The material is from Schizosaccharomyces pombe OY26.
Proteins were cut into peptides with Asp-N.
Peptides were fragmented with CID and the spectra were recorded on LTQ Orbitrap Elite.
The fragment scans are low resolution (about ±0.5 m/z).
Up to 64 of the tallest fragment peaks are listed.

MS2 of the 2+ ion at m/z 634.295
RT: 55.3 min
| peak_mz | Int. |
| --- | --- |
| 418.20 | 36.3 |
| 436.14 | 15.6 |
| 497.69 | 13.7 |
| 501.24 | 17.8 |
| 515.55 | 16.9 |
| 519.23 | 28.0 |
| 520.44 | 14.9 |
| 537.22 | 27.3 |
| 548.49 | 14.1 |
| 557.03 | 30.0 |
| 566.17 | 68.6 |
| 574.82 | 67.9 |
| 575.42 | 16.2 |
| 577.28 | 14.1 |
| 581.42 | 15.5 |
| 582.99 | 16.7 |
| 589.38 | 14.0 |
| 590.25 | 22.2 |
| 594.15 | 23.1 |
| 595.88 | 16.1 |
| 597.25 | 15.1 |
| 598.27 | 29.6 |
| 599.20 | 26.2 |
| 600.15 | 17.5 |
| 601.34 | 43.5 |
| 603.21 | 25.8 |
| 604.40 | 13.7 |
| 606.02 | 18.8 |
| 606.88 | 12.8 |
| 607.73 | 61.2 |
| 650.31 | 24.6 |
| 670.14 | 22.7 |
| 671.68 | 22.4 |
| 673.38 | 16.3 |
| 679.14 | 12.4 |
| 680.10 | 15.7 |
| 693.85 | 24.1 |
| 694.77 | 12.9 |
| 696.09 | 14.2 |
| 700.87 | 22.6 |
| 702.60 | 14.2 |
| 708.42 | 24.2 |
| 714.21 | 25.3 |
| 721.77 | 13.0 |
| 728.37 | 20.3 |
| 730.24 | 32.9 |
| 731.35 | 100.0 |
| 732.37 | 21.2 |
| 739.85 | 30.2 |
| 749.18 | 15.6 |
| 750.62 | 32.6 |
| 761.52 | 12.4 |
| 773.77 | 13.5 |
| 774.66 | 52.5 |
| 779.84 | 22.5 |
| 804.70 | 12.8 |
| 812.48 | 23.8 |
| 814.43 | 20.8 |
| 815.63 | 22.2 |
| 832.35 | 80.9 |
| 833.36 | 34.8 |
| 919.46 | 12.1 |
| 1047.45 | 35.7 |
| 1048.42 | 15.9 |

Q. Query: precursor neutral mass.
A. (m/z − 1.00728) × 2 = 1266.575 Da.

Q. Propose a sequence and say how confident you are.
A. {"DKMNELTSQTT": "99%"}

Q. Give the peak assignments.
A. y4 436.14 | y5 +T 537.22 | y6 +L 650.31 | b6 731.35 | b7 +T 832.35 | b8 +S 919.46 | b9 +Q 1047.45 | b10++ +T 574.82 | y4-H2O 418.20 | y5-H2O 519.23 | b6 13C 732.37 | b7 13C 833.36 | b9 13C 1048.42

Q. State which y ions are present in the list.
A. y4, y5 and y6.

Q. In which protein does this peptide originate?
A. Ribosomal protein arginine N-methyltransferase rmt3 (rmt3, O13648), residues 194 to 204.

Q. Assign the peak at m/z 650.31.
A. The ion y6 accounts for m/z 650.31: the last 6 residues (LTSQTT), charge 1+.